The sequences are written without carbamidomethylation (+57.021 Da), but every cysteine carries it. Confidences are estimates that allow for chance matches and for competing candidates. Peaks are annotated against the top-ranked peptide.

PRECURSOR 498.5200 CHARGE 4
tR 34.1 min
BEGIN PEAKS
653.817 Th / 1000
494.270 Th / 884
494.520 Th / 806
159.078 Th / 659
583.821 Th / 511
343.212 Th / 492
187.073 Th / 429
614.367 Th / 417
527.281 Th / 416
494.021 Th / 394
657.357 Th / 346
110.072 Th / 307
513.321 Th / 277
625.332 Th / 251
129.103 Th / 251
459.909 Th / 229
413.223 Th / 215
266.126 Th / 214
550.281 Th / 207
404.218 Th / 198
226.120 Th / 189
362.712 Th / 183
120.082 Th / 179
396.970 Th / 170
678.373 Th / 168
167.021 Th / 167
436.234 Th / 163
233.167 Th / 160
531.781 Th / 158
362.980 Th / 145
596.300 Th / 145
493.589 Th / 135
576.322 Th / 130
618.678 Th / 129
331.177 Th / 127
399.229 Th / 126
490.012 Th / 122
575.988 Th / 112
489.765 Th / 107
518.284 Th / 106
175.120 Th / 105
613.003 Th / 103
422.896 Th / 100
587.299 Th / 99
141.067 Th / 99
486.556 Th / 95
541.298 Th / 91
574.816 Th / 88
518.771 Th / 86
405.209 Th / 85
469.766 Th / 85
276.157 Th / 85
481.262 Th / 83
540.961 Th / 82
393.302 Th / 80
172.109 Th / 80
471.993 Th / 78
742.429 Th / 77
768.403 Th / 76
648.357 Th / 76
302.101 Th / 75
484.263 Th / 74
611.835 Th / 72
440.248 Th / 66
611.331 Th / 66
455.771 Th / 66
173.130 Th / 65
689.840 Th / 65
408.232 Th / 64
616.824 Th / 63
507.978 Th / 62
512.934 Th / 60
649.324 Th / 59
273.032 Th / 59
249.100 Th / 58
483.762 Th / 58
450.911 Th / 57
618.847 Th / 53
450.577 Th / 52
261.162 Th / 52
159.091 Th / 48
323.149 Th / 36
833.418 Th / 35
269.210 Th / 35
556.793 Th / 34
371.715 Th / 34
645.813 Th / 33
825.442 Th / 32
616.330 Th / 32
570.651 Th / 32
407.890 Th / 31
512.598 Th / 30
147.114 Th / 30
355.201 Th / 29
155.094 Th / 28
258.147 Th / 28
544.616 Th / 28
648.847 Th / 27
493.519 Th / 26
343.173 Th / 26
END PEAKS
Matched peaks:
- 175.120: y1 +R
- 343.212: y3 +PA
- 172.109: y3^2
- 513.321: y5 +GI
- 614.367: y6 +T
- 742.429: y7 +Q
- 371.715: y7^2
- 440.248: y8^2 +H
- 483.762: y9^2 +S
- 527.281: y10^2 +S
- 583.821: y11^2 +I
- 657.357: y12^2 +F
- 678.373: b5
- 825.442: b6 +F
- 413.223: b6^2
- 469.766: b7^2 +I
- 556.793: b9^2 +SS
- 625.332: b10^2 +H
- 459.909: b11^3 +Q
- 493.589: b12^3 +T
- 768.403: b13^2 +G
- 512.598: b13^3
- 362.712: y7-H2O^2
- 518.771: y10-NH3^2
- 574.816: y11-H2O^2
- 648.357: y12-H2O^2
- 648.847: y12-NH3^2
- 331.177: b5-NH3^2
- 404.218: b6-H2O^2
- 616.330: b10-H2O^2
- 616.824: b10-NH3^2
- 129.103: a1
- 494.021: precursor-H2O^4
- 494.270: precursor-NH3^4
- 141.067: internal TG-H2O
- 159.078: internal TG
- 233.167: internal FI-CO
- 261.162: internal FI
- 266.126: internal HQ
- 110.072: H immonium
- 120.082: F immonium
- 494.520: precursor-NH3^4 M+1
Potential peptides: {"[+43.0058]-IHDLRFISSHQTGIPAR": "highly likely"}
Modifications: carbamylation on the N-terminus; Elemental formula: C87H139N29O25; Calculated monoisotopic mass: 1990.0497 Da; Precursor mass error: +0.6 ppm; Share of listed intensity explained: 60%; Protein match: Ciliary neurotrophic factor (CNTF, P26441); Species: Homo sapiens; Precursor neutral mass: 1990.051 Da; Order not fixed by the main ion series: I1-R5, P15-A16

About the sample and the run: Species of origin: Homo sapiens. Fragmented using HCD.